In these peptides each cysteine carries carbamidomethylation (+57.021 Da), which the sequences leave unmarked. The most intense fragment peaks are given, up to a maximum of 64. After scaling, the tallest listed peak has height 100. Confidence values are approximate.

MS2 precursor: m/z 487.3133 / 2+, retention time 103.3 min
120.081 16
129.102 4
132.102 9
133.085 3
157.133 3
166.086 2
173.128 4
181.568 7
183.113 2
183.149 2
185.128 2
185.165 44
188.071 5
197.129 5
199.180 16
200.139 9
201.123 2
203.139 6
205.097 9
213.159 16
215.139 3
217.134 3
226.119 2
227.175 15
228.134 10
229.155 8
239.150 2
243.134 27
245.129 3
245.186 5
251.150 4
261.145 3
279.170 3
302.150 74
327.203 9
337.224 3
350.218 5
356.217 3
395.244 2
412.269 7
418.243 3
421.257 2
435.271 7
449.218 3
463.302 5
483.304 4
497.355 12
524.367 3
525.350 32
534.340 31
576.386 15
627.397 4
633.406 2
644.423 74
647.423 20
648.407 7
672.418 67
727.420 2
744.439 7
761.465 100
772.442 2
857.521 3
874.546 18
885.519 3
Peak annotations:
132.102 → y1
279.170 → y2
435.271 → y3
534.340 → y4
647.423 → y5
761.465 → y6
874.546 → y7
213.159 → b2
327.203 → b3
418.243 → y3-17
744.439 → y6-17
857.521 → y7-17
185.165 → a2
483.304 → int. NIVR
120.081 → F immonium
Proposed peptide: VLNIVRFL, probability 99%
Formula: C47H80N12O10; Error: +0.0 ppm; Matched intensity: 37%; Bonds covered: 7 of 7; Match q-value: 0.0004; Protein: Sodium/potassium-transporting ATPase subunit beta-1 (ATP1B1, P05026)

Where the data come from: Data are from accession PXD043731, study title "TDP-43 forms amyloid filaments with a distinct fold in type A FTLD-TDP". The origin of the sample is Homo sapiens. The proteins were cleaved with chymotrypsin. Fragmentation by HCD; spectra measured on Orbitrap Eclipse.